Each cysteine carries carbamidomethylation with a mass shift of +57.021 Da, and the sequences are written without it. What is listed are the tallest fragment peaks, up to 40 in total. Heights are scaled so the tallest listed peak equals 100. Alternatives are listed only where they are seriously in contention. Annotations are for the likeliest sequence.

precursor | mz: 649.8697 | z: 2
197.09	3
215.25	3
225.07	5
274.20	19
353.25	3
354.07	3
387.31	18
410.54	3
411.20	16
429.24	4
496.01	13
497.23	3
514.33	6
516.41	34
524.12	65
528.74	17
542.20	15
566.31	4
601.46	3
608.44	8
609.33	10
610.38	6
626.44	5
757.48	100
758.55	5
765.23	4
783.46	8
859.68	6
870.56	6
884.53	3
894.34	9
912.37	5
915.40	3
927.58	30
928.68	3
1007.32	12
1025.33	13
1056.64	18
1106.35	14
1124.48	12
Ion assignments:
* 274.20 = y2 +VR
* 387.31 = y3 +I
* 516.41 = y4 +E
* 757.48 = y6 +IQ
* 870.56 = y7 +L
* 927.58 = y8 +G
* 1056.64 = y9 +E
* 528.74 = y9^2
* 429.24 = b4
* 542.20 = b5 +L
* 783.46 = b7 +IQ
* 912.37 = b8 +E
* 626.44 = y5-H2O
* 225.07 = b2-H2O
* 354.07 = b3-H2O
* 411.20 = b4-H2O
* 894.34 = b8-H2O
* 215.25 = a2
* 514.33 = a5
* 884.53 = a8
* 758.55 = y6 iso1
* 928.68 = y8 iso1
Top candidate: EIEGLIQEIVR (99%)
Molecular formula: C57H99N15O19
Calculated mass: 1297.7242 Da
Cleavages seen: 7 of 10
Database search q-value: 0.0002
Protein match: Methyl-accepting chemotaxis protein TlpB (tlpB, P39217)
Neutral mass: 1297.725 Da
Residues whose order the peaks leave open: E1-I2, I6-Q7, V10-R11

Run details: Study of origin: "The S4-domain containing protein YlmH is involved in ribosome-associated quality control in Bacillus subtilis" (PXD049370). Species of origin: Bacillus subtilis subsp. subtilis str. 168. Conditions of this sample: strain: 168; material: cells; medium: LB; extract: anti-FLAG affinity pull-down, in-gel tryptic digest. Digestion of the proteins employed trypsin. Which instrument? Q Exactive Plus. Fragment m/z values are accurate only to about 0.5.